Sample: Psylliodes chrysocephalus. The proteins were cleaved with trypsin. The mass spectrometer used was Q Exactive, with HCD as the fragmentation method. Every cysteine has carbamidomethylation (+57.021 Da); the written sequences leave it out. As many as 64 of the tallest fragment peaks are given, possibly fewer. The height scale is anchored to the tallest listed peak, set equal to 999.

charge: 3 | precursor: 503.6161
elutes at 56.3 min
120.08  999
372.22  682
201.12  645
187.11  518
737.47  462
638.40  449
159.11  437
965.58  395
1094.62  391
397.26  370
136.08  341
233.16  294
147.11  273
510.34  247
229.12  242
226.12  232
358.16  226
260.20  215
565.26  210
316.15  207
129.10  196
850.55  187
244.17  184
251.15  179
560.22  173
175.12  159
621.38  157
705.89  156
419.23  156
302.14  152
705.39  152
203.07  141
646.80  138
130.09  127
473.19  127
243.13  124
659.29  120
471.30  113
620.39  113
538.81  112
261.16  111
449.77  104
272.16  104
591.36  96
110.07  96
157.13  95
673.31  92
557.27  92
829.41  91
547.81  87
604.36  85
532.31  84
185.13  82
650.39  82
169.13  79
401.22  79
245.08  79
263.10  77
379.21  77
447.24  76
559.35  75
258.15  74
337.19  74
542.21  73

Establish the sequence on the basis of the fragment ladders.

The precursor at m/z 503.6161, charge 3+, has a neutral mass of 1507.826 Da.

We read the y series from the C-terminus, starting from water plus a proton (19.018):
y1 147.11: +128.09 = K
y2 260.20: +113.09 = L/I
y3 397.26: +137.06 = H
y4 510.34: +113.08 = L/I
y5 638.40: +128.06 = Q
y6 737.47: +99.07 = V
y7 850.55: +113.08 = L/I
y8 965.58: +115.03 = D
y9 1094.62: +129.04 = E
Going from the last y ion to the whole peptide (MH+): 414.21 = an unassigned stretch

We read the b series from the N-terminus, starting from a proton (1.007):
b2 187.11: +186.10 = maybe S + V; order not shown
b3 302.14: +115.03 = D
b(n) 659.29: +357.15 = an unassigned stretch

b 302.14 plus y 1094.62 differs from the neutral mass plus two protons by 113.08 = L/I

That gives (186.10 Da)DLEDLVQLHLK; these steps do not settle the rest. L is written for L/I.

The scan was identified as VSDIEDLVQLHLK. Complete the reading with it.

186.10 Da is VS, whose residues add up to 186.100.
Whole peptide: calculated 1507.825 Da, measured 1507.826.

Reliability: confident, 99%
Ions assigned: y1 147.11, y2 260.20, y3 397.26, y4 510.34, y5 638.40, y6 737.47, y7 850.55, y8 965.58, y9 1094.62, y9(2+) 547.81, y10(2+) 604.36, y12(2+) 705.39, b2 187.11, b3 302.14, b6 659.29, y1-H2O 129.10, y1-NH3 130.09, y5-NH3 621.38, y9-H2O(2+) 538.81, a2 159.11, SDI internal 316.15, DIE internal 358.16, QLH internal 379.21, DIED internal 473.19, Imm-H 110.07, y12(2+) isotope 705.89